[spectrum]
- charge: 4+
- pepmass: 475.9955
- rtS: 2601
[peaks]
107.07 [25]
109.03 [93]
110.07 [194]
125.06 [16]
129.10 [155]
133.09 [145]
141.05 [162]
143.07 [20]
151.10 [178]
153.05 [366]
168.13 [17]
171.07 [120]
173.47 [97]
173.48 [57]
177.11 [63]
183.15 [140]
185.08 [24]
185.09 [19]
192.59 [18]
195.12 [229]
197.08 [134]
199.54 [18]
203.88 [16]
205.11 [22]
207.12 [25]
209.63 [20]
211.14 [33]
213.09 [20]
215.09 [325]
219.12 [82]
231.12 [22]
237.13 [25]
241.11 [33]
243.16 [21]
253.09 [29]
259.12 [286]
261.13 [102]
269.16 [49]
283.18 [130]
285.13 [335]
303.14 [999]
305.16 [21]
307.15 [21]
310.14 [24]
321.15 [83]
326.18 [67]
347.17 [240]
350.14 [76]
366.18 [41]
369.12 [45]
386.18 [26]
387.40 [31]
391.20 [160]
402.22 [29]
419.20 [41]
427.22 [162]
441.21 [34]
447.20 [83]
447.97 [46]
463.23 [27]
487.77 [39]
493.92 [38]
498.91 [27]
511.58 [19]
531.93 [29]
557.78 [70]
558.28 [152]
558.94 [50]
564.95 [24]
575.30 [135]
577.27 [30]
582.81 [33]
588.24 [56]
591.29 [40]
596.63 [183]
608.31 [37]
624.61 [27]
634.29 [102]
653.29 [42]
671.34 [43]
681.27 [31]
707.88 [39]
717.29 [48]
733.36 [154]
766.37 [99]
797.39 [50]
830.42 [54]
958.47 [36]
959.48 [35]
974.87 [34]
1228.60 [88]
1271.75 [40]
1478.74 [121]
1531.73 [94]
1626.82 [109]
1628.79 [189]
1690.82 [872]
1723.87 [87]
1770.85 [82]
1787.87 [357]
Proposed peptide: LPPDHLNGVKLEM[Oxidation]DGHL
Assignment confidence: near certain
Not ruled out: none in contention
Mods: oxidation on M13
Molecular formula: C83H133N23O26S
Calculated monoisotopic mass: 1899.9513 Da
Precursor error: +0.8 ppm
Explained intensity: 33%
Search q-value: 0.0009
Identified fragments: 269.16 is y2; 326.18 is y3; 441.21 is y4; 588.24 is y5; 717.29 is y6; 958.47 is y8; 557.78 is y10^2+; 1228.60 is y11; 671.34 is y12^2+; 1478.74 is y13; 797.39 is y14^2+; 531.93 is y14^3+; 1690.82 is y15; 1787.87 is y16; 596.63 is y16^3+; 211.14 is b2; 653.29 is y6-CH4SO; 350.14 is y6-H2O^2+; 766.37 is y7-CH4SO; 1626.82 is y15-CH4SO; 1723.87 is y16-CH4SO; 1770.85 is y16-NH3; 183.15 is a2; 310.14 is internal-PPD; 366.18 is internal-DHL; 447.20 is internal-PPDH; 463.23 is internal-PDHL; 577.27 is internal-PDHLN; 634.29 is internal-PDHLNG; 110.07 is H immonium

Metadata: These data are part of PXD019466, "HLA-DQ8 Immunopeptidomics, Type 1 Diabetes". The specimen is from Homo sapiens. No protease was added before measurement. Run on Orbitrap Fusion.